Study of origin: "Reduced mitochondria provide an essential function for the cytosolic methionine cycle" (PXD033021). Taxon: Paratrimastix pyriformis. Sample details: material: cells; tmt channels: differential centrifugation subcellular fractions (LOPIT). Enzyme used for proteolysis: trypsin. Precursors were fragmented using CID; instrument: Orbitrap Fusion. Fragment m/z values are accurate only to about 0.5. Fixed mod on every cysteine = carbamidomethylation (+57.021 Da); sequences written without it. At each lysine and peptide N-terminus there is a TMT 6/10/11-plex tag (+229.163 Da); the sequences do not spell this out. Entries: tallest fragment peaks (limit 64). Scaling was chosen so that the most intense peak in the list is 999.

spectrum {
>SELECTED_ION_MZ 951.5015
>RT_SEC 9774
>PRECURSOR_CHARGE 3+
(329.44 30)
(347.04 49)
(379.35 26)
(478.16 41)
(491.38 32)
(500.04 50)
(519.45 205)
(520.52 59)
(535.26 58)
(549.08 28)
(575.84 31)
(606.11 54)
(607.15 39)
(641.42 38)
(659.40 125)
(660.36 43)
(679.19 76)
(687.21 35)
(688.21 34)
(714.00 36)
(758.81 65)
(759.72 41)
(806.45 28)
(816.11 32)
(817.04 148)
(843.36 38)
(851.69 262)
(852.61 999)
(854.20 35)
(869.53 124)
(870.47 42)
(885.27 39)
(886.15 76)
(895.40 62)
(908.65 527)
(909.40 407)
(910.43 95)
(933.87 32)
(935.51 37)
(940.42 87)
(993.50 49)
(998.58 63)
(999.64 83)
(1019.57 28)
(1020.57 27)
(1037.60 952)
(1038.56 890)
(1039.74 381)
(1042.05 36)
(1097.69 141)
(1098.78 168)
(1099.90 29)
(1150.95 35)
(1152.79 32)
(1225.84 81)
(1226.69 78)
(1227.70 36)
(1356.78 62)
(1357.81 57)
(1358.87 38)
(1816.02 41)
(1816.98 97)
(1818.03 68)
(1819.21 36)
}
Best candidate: VGAALDELVQMCDAIPAPLPASAASR
Confidence in the match: 99%
PTMs: only the fixed ones; Elemental formula: C120[13C]4H207N32[15N]O39S2; Calculated monoisotopic mass: 2851.4775 Da; Precursor mass error: +1.8 ppm; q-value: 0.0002; Protein: Uncharacterized protein (PAPYR_5637, A0ABQ8UMV8); Location: 125-150; Protein's organism: Paratrimastix pyriformis; Precursor neutral mass: 2851.483 Da; Residues the ladder does not order: V1-L8, V9-M11, C12-A14, P18-L19, P20-A21, S22-R26
Fragment annotation: 491.38: y5, 519.45: y11(2+), 575.84: y12(2+), 659.40: y7, 660.36: y7 isotope, 851.69: b14(2+) or y9-H2O, 869.53: y9, 870.47: y9 isotope, 908.65: b15(2+), 940.42: y10, 998.58: b8, 1019.57: y11-H2O, 1037.60: y11, 1097.69: b9 or b19(2+), 1356.78: b11, 1357.81: b11 isotope, 1816.02: b15